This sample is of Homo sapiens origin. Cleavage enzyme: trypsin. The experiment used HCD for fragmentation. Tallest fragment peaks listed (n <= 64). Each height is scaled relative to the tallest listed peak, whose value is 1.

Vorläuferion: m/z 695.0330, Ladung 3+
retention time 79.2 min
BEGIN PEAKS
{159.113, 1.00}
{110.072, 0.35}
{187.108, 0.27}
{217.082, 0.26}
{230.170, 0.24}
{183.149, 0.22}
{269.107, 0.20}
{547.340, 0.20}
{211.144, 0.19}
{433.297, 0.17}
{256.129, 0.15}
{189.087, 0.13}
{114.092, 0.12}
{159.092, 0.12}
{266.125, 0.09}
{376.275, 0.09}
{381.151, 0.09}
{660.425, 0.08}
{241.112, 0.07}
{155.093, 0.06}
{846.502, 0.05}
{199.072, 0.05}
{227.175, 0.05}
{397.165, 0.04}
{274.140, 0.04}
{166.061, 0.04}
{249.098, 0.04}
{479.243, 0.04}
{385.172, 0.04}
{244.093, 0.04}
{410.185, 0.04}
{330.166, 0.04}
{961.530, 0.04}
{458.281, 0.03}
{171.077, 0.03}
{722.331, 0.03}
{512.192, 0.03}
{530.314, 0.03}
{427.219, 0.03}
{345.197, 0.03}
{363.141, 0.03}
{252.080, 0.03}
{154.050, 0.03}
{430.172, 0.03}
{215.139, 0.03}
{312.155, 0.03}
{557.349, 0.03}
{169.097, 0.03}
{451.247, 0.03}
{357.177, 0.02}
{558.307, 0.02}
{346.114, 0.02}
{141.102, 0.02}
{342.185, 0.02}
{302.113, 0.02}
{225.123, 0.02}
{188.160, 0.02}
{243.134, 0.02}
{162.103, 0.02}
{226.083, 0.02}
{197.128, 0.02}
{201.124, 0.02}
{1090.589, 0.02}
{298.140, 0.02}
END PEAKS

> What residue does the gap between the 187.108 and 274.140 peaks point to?
Taking the difference yields 87.032, in agreement with serine (S), residue mass 87.032.

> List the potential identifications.
SVSELPIMHQDWLNGK(+229.16) - 99%

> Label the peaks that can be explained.
159.113: a2
110.072: immonium H
187.108: b2
217.082: int(SE)
230.170: tag ion
183.149: int(LP-CO)
269.107: int(MH)
547.340: y3
211.144: int(LP)
433.297: y2
256.129: b3-H2O
189.087: int(SE-CO)
159.092: immonium W
266.125: int(HQ)
376.275: y1
381.151: int(HQD)
660.425: y4
241.112: int(MH-CO)
846.502: y5
199.072: int(SE-H2O)
397.165: int(MHQ)
274.140: b3
479.243: int(PIMH)
385.172: b4-H2O
244.093: int(QD)
330.166: int(SEL)
961.530: y6
722.331: int(PIMHQD)
512.192: int(MHQD)
530.314: y3-NH3
427.219: int(SELP)
430.172: int(QDW)
215.139: int(EL-CO)
312.155: int(SEL-H2O)
169.097: b2-H2O
342.185: int(PIM)
302.113: int(DW)
225.123: int(EL-H2O)
243.134: int(EL)

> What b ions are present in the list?
b2 and b3.

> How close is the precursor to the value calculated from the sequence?
The mass error is 0.0 ppm, as the calculated m/z is 695.0330.